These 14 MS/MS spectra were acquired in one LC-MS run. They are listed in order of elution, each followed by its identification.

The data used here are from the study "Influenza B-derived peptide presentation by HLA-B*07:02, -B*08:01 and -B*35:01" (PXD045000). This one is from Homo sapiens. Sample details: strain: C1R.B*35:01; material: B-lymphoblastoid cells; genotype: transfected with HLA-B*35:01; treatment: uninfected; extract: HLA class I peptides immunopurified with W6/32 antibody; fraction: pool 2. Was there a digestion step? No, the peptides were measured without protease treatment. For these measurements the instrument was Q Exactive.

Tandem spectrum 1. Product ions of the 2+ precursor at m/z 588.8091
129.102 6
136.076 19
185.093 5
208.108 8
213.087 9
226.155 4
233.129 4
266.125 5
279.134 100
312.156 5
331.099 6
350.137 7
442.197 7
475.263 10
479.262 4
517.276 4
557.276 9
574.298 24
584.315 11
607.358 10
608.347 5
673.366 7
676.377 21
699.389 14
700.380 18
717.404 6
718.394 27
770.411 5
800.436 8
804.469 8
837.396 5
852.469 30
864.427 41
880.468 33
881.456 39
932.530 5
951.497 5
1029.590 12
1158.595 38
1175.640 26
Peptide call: QPVGPKQYPY
Probability correct: 0.99
Other contenders: none in contention
Peak labels: imm(Y) 136.076 | b2-H2O 208.108 | int PK 226.155 | y2 279.134 | y3 442.197 | b5 479.262 | int PKQY 517.276 | b6 607.358 | b7-H2O 717.404 | b7-NH3 718.394 | b8-H2O 880.468 | b8-NH3 881.456 | y8 951.497

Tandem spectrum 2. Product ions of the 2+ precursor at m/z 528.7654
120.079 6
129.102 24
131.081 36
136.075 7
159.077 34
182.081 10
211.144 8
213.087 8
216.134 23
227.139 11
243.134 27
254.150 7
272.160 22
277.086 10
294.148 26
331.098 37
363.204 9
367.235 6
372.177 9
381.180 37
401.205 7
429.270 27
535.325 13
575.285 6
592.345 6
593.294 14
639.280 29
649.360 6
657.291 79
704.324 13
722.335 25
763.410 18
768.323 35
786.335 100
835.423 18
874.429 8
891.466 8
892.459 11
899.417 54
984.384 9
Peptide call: LPVGPAGGNQM(ox)
Probability correct: 0.90
Other contenders: none in contention
Peak labels: b2 211.144 | y2-NH3 277.086 | b4 367.235 | b6 535.325 | b7 592.345 | b8 649.360 | b9 763.410 | b10 891.466

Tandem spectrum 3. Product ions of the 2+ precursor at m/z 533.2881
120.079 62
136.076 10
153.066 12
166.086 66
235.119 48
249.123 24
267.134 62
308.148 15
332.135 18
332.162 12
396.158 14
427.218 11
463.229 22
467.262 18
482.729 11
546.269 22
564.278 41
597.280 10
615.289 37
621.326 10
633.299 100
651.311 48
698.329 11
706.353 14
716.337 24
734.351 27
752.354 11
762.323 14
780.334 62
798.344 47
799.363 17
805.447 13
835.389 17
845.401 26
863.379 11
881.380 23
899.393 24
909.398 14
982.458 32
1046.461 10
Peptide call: YPALVVEKM(ox)
Probability correct: 0.90
Other contenders: none in contention
Peak labels: imm(Y) 136.076 | b3 332.162 | y5 621.326 | y7 805.447

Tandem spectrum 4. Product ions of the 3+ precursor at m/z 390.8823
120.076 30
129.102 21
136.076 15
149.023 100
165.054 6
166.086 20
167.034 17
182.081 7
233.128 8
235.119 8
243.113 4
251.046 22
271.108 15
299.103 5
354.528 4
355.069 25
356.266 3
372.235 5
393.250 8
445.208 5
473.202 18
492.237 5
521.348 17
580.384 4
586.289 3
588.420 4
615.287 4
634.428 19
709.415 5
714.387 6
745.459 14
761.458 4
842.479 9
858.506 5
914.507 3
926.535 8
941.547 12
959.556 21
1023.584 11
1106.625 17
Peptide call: M(ox)PYEIKKVF
Probability correct: 0.99
Other contenders: none in contention
Peak labels: imm(Y) 136.076 | y1 166.086 | int KKV 356.266 | y3 393.250 | b4-CH4SO 473.202 | y4 521.348 | b5-CH4SO 586.289 | y5 634.428 | b6-CH4SO 714.387 | y6-H2O 745.459 | b7-CH4SO 842.479 | y7 926.535 | b8-CH4SO 941.547 | y8 1023.584

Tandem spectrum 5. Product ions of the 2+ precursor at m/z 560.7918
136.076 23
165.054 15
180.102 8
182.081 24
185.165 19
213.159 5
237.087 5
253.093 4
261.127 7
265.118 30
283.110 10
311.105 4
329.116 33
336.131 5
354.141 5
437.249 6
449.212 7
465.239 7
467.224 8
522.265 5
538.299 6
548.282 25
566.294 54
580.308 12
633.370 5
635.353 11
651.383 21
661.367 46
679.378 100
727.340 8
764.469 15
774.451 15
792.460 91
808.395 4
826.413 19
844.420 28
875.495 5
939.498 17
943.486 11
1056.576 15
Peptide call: IVDHTIIM(ox)Y
Probability correct: 0.99
Other contenders: none in contention
Peak labels: imm(Y) 136.076 | y1 182.081 | a2 185.165 | b2 213.159 | int DH 253.093 | int IM(ox) 261.127 | y2-CH4SO 265.118 | y2-H2O 311.105 | y2 329.116 | int DHT-H2O 336.131 | int DHT 354.141 | int DHTI 467.224 | a5 538.299 | b5-H2O 548.282 | b5 566.294 | a6 651.383 | b6-H2O 661.367 | b6 679.378 | a7 764.469 | b7-H2O 774.451 | b7 792.460 | y7-CH4SO 844.420 | b8-CH4SO 875.495 | b8 939.498 | y8-CH4SO 943.486

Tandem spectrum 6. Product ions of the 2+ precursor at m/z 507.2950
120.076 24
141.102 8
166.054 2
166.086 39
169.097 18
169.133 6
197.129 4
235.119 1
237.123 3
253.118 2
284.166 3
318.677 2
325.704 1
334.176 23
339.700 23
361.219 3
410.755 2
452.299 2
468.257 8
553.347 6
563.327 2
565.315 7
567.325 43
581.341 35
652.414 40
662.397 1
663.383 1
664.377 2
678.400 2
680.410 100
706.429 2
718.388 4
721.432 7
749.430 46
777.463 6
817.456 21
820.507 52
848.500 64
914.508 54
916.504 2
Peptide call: VPVRDIPAF
Probability correct: 0.99
Other contenders: none in contention
Peak labels: int PA-CO 141.102 | y1 166.086 | int PA 169.097 | a2 169.133 | b2 197.129 | y2 237.123 | b5^2 284.166 | y3 334.176 | b4 452.299 | int PVRD 468.257 | b5 567.325 | int PVRDI 581.341 | a6 652.414 | b6-H2O 662.397 | b6-NH3 663.383 | b6 680.410 | y6 718.388 | b7 777.463 | y7 817.456 | a8 820.507 | b8 848.500 | y8 914.508

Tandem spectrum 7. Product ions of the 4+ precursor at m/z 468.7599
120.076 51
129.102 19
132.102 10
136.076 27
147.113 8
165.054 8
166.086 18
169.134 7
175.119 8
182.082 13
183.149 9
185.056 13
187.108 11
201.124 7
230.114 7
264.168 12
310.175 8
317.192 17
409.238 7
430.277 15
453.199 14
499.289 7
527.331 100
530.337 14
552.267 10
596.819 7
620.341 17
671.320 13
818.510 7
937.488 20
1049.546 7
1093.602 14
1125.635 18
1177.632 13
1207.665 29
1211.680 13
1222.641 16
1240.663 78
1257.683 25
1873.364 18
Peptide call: VPPEEINYLTRIHYK
Probability correct: 0.90
Other contenders: none in contention
Peak labels: y1-H2O 129.102 | imm(Y) 136.076 | y1 147.113 | a2 169.134 | y2 310.175 | y6^2 409.238 | b5 552.267 | y8 1093.602 | y9 1207.665

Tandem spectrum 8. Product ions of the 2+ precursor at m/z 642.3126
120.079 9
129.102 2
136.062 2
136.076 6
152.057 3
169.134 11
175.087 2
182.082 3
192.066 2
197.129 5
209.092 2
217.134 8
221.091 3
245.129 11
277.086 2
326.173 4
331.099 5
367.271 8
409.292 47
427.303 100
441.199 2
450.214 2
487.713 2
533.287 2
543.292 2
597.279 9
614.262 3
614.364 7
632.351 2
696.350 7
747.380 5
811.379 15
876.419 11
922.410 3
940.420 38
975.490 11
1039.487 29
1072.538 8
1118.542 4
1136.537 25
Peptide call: FPVEDVFRQM(ox)
Probability correct: 0.99
Other contenders: none in contention
Peak labels: imm(F) 120.079 | a2 217.134 | b2 245.129 | y2-NH3 277.086 | int PVE 326.173 | int PVED 441.199 | y3 450.214 | y4-CH4SO 533.287 | y4 597.279 | y5-CH4SO 632.351 | y5 696.350 | y6-CH4SO 747.380 | y6 811.379 | y7-CH4SO 876.419 | y7-H2O 922.410 | y7 940.420 | y8-CH4SO 975.490 | y8 1039.487 | y9-CH4SO 1072.538 | y9 1136.537

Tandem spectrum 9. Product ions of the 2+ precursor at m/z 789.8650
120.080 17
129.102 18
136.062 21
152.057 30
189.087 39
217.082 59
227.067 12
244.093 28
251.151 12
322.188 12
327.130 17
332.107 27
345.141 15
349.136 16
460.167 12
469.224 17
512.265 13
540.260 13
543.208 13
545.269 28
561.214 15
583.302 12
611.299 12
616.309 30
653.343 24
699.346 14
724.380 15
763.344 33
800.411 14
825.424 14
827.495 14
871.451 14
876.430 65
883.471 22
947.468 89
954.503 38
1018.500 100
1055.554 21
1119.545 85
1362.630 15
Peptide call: SEDQTAALM(ox)AHLFE
Probability correct: 0.99
Other contenders: none in contention
Peak labels: imm(F) 120.080 | a2 189.087 | b2 217.082 | int DQ 244.093 | int HL 251.151 | int AHL 322.188 | int DQT-H2O 327.130 | b3 332.107 | int DQT 345.141 | b4 460.167 | int LM(ox)AH 469.224 | b5-H2O 543.208 | y4 545.269 | b5 561.214 | y5 616.309 | y6-CH4SO 699.346 | y6 763.344 | y7 876.430 | y8-CH4SO 883.471 | y8 947.468 | y9-CH4SO 954.503 | y9 1018.500 | y10-CH4SO 1055.554 | y10 1119.545 | y12 1362.630

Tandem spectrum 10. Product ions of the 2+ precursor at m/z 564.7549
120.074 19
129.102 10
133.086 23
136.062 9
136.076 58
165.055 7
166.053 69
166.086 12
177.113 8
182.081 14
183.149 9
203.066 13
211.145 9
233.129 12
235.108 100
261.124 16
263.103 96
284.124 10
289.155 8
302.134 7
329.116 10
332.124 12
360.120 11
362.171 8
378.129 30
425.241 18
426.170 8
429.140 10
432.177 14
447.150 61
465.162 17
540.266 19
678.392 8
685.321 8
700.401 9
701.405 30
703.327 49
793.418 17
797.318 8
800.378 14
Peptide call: YPIVDDPYM(ox)
Probability correct: 0.99
Other contenders: none in contention
Peak labels: imm(Y) 136.076 | y1 166.053 | a2 233.129 | b2 261.124 | y2 329.116 | y3-CH4SO 362.171 | int PIVD 425.241 | y3 426.170 | int PIVDD 540.266 | b6-H2O 685.321 | b6 703.327 | b7 800.378

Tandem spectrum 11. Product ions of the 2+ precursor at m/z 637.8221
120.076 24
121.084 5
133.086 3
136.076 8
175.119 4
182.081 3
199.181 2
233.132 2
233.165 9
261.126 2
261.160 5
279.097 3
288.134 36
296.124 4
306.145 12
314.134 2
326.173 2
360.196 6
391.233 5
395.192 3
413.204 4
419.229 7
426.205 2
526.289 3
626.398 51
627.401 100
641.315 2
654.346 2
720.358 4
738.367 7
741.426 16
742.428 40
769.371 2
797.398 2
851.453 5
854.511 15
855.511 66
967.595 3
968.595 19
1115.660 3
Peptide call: DPIPESVIQNY
Probability correct: 0.90
Other contenders: none in contention
Peak labels: imm(Y) 136.076 | y1 182.081 | y2-NH3 279.097 | y2 296.124 | b3 326.173 | b7-H2O 720.358 | b7 738.367 | b8 851.453

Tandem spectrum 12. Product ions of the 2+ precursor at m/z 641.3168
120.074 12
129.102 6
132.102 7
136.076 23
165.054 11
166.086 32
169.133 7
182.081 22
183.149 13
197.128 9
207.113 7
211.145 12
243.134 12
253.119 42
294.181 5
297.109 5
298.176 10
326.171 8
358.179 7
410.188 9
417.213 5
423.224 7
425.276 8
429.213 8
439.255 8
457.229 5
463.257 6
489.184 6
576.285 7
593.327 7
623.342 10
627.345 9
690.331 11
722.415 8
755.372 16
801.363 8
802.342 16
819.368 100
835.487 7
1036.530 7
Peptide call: M(ox)PIAFNEPLSF
Probability correct: 0.99
Other contenders: none in contention
Peak labels: y1 166.086 | int PI-CO 183.149 | int PI 211.145 | y2 253.119 | b3-CH4SO 294.181 | int PLS 298.176 | b3 358.179 | b4 429.213 | y4 463.257 | b5 576.285 | b6 690.331 | b7-CH4SO 755.372 | b7-H2O 801.363 | b7-NH3 802.342 | b7 819.368

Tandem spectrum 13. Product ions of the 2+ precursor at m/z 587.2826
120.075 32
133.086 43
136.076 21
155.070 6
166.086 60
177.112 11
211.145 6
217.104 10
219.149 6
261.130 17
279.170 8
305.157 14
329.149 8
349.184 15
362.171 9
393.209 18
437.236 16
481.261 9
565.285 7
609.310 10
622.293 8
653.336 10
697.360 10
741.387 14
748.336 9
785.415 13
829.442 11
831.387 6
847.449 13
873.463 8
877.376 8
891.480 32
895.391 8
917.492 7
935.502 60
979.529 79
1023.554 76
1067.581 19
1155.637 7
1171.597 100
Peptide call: VFDLM(ox)GSELF
Probability correct: 0.90
Other contenders: none in contention
Peak labels: y1 166.086 | a2 219.149 | y2 279.170 | b3 362.171 | b5 622.293 | b7-H2O 748.336 | b8-CH4SO 831.387 | b8-H2O 877.376 | b8 895.391

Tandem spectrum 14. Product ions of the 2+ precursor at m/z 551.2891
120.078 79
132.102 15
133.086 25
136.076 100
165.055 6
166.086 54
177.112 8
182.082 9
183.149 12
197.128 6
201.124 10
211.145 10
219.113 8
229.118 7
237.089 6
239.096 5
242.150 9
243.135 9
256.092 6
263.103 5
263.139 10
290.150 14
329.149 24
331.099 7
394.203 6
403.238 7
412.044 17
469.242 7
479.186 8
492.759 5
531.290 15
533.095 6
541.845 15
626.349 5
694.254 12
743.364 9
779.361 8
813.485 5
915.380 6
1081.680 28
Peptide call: FAALQLEYF
Probability correct: 0.99
Other contenders: none in contention
Peak labels: imm(Y) 136.076 | y1 166.086 | b2 219.113 | b3 290.150 | y2 329.149 | b4 403.238 | b5 531.290